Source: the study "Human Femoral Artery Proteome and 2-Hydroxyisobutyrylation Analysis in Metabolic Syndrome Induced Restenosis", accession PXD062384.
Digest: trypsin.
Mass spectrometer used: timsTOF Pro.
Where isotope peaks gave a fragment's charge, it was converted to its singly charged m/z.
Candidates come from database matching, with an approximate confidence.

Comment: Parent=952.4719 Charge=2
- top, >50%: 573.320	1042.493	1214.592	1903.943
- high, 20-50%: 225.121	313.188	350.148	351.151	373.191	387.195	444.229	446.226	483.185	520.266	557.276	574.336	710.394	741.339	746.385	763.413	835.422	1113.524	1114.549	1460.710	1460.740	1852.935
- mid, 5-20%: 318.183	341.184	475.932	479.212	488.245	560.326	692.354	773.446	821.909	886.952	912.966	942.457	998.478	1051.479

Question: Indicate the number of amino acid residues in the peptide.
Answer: A total of 17 residues.

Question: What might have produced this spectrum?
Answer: MLQAFVTATC[Carbamidomethyl]AHPESLK
How sure: 99%

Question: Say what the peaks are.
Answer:
int LQA 313.19
int AFV 318.18
b3 373.19
b4 444.23
y10^2 557.28
y5 573.32
y6 710.39
y7-H2O 763.41
y15-NH3^2 821.91
y16^2 886.95
y9 1042.49
y10 1113.52
y11 1214.59
y13 1460.71
precursor 1903.94

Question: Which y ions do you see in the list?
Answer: y5, y6, y9, y10, y11, y13 and y16.

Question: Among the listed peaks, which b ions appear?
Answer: b3 and b4.

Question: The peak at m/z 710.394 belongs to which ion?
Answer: You are looking at y6 at m/z 710.394, which corresponds to the last 6 residues (HPESLK), charge 1+.

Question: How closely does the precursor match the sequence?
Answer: m/z calculated: 952.4739. Resulting error: -2.1 ppm.